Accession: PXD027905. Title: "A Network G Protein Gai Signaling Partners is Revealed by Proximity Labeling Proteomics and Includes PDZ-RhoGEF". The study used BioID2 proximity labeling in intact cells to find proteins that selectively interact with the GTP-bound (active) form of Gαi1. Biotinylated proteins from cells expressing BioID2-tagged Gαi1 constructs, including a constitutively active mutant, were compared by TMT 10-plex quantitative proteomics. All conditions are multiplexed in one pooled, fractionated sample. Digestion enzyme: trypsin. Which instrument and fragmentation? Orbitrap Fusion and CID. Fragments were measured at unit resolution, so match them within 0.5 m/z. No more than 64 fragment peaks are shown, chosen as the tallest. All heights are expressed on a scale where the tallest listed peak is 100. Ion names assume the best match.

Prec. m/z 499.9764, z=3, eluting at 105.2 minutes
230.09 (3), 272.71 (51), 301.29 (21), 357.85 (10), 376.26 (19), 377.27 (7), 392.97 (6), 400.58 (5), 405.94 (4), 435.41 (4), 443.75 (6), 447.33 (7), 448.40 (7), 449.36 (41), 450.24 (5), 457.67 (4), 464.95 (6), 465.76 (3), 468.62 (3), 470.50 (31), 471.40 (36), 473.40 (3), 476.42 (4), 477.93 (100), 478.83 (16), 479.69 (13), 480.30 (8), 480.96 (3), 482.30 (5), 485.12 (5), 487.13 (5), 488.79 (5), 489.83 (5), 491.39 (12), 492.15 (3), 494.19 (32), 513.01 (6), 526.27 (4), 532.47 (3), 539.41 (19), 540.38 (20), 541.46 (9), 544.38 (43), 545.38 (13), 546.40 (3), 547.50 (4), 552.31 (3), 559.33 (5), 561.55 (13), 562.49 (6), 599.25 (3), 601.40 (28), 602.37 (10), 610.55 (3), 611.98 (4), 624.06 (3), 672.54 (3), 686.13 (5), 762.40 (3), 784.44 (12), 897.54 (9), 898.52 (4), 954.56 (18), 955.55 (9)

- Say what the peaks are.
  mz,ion
477.93,b8^2
272.71,y3^2
544.38,y3
449.36,b7^2
471.40,y8^2
494.19,precursor-H2O^3
601.40,y4
301.29,y4^2
540.38,b3-NH3
539.41,b3-H2O
376.26,y1
954.56,b8
545.38,y3 M+1
784.44,b6
357.85,y5^2
602.37,y4 M+1
897.54,b7
541.46,b3-NH3 M+1
955.55,b8 M+1
447.33,y2
898.52,b7 M+1

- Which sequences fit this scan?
  (tmt)-NNVGGLLGPAK(tmt) (near certain, 99%)

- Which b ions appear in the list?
  b6, b7 and b8.